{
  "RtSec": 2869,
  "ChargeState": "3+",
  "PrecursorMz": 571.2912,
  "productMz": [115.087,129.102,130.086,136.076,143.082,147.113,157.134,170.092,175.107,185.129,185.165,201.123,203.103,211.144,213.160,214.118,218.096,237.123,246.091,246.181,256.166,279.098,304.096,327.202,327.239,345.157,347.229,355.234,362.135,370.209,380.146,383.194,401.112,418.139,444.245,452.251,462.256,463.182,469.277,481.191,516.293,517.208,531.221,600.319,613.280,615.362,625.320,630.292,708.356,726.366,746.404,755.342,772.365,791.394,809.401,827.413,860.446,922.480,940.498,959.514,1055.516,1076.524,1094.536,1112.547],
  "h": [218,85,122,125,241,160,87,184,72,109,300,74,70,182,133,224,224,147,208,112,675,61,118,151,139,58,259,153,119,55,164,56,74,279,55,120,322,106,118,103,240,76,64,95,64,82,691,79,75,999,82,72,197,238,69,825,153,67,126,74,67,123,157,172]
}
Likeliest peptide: AALVNMGDLTTYDTVK
Probability: 99%
Other contenders: nothing close
Modified residues: none
Calculated mass: 1710.8498 Da
Share of listed intensity explained: 81%
Species: Homo sapiens
Observed mass: 1710.852 Da
Residues the ladder does not order: none
Labelled peaks: {"a2": 115.087, "y1-H2O": 129.102, "y1-NH3": 130.086, "Y immonium": 136.076, "b2": 143.082, "y1": 147.113, "internal-AL-CO": 157.134, "internal-TT-CO": 175.107, "internal-AL": 185.129, "internal-LV-CO": 185.165, "internal-TV": 201.123, "internal-TT": 203.103, "internal-LV": 213.160, "internal-VN": 214.118, "internal-NM-CO": 218.096, "internal-NM": 246.091, "y2": 246.181, "b3": 256.166, "internal-YD": 279.098, "internal-MGD": 304.096, "internal-LVN": 327.202, "a4": 327.239, "internal-VNM": 345.157, "y3": 347.229, "b4": 355.234, "internal-TYD-H2O": 362.135, "internal-TYD": 380.146, "internal-NMGD": 418.139, "y4-H2O": 444.245, "b5-NH3": 452.251, "y4": 462.256, "b5": 469.277, "internal-TTYD": 481.191, "b6": 600.319, "y5": 625.320, "y6-H2O": 708.356, "y6": 726.366, "b8-NH3": 755.342, "b8": 772.365, "y7-H2O": 809.401, "y7": 827.413, "y8-H2O": 922.480, "y8": 940.498, "y9": 1055.516, "y10-H2O": 1094.536, "y10": 1112.547}

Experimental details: The biological material was derived from Homo sapiens. Proteolysis was carried out with trypsin. The data were collected using HCD fragmentation.